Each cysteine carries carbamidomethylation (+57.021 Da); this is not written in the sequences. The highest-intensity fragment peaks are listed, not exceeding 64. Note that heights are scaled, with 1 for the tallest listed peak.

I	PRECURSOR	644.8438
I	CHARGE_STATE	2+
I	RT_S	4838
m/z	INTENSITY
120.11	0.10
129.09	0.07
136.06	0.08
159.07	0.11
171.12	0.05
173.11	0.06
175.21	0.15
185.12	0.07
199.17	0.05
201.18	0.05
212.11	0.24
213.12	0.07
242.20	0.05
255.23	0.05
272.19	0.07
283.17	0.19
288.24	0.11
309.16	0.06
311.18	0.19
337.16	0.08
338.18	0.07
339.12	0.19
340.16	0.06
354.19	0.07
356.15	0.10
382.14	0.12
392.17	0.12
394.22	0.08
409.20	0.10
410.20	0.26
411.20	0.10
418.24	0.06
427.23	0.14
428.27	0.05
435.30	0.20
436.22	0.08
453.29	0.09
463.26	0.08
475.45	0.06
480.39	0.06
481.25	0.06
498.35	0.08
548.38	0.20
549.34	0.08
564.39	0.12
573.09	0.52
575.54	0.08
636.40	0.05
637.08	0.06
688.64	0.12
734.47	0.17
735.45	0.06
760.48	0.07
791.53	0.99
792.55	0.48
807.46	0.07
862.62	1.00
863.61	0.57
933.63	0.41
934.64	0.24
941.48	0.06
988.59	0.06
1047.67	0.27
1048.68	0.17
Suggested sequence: SGPNAAGWLFLR
How sure: very strong, 99%
Cleavages seen: 10 of 11
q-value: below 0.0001
Species: Toxoplasma gondii
Neutral mass: 1287.673 Da
Residues whose order the peaks leave open: S1-G2
Labelled peaks:
- 175.21: y1
- 288.24: y2
- 435.30: y3
- 548.38: y4
- 734.47: y5
- 791.53: y6
- 862.62: y7
- 933.63: y8
- 1047.67: y9
- 573.09: y10++
- 242.20: b3
- 356.15: b4
- 427.23: b5
- 498.35: b6
- 418.24: y3-NH3
- 339.12: b4-NH3
- 409.20: b5-H2O
- 410.20: b5-NH3
- 480.39: b6-H2O
- 481.25: b6-NH3
- 120.11: immonium F
- 159.07: immonium W
- 411.20: b5-NH3 M+1
- 428.27: b5 M+1
- 549.34: y4 M+1
- 735.45: y5 M+1
- 792.55: y6 M+1
- 863.61: y7 M+1
- 934.64: y8 M+1
- 1048.68: y9 M+1

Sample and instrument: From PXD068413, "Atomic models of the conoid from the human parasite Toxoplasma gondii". Species of origin: Toxoplasma gondii. Digestion enzyme: trypsin. The experiment used Orbitrap Eclipse as its mass spectrometer. Fragments were measured at unit resolution, so match them within 0.5 m/z.